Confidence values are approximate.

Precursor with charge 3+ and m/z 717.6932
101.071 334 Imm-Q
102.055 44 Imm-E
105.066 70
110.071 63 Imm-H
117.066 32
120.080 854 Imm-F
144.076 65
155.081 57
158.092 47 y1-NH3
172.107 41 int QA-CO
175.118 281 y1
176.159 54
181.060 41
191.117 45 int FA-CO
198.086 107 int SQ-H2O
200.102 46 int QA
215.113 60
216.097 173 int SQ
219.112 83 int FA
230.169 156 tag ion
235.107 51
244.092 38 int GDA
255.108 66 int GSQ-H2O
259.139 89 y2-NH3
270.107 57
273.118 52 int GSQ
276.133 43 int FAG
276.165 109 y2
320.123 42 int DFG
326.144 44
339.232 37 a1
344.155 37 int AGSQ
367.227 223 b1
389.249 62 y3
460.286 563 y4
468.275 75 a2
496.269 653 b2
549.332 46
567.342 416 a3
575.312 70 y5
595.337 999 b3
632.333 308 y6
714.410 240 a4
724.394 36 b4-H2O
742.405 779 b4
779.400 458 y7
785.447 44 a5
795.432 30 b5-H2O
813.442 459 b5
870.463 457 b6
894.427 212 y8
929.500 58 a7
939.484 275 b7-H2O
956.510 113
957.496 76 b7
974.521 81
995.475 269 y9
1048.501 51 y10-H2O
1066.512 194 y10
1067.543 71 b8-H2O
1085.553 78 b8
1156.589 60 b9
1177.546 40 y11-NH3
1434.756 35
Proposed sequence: [TMT6plex]-HEVFAGSQATDFGDALTR
Est. probability: 0.99
Mass error: -0.8 ppm
Matched intensity: 93%
Bond coverage: 17 of 17
Taxon: Nematostella vectensis
Precursor neutral mass: 2150.058 Da
Order taken from the database: none

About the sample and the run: Organism(s): Nematostella vectensis. Protease: trypsin. What were the spectra measured on? Q Exactive.